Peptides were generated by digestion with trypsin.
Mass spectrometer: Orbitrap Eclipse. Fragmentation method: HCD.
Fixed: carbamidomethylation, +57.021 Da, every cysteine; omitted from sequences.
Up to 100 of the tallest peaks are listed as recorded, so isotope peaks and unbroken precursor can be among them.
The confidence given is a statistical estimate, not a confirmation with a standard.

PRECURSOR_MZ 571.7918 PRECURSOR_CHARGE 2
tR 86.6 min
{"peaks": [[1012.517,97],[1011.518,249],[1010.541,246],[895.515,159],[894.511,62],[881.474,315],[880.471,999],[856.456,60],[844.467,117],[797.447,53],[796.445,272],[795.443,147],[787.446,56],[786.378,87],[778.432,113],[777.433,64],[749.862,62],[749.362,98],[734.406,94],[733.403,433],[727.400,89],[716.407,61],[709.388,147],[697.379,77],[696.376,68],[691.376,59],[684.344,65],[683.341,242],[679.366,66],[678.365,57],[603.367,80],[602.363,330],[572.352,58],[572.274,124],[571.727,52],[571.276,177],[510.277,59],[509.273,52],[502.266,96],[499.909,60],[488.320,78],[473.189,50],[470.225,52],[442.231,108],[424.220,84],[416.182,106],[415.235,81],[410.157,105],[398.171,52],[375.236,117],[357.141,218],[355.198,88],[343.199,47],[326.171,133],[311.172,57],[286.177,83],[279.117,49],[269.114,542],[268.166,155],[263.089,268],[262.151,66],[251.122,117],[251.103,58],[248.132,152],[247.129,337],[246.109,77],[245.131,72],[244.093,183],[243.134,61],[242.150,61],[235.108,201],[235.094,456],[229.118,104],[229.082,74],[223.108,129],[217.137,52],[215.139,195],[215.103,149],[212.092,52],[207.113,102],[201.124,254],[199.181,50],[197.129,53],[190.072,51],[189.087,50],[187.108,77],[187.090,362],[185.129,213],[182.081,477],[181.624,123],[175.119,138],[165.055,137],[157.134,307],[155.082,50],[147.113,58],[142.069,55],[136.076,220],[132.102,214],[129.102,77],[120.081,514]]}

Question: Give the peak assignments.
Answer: y1+ 182.081, y2+ 269.114, y3+ 416.182, y6+ 683.341, b2+ 185.129, b3+ 286.177, b8+ 727.400, y2-H2O+ 251.103, y3-H2O+ 398.171, b3-H2O+ 268.166, b4-H2O+ 355.198, b5-H2O+ 442.231, b8-H2O+ 709.388, b9-H2O+ 856.456, a2+ 157.134, internal PGIF 415.235, internal PGIFS 502.266, immonium F 120.081, immonium Y 136.076, y6+ isotope 684.344

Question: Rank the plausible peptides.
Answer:
* ALTSSPGIFSY (high)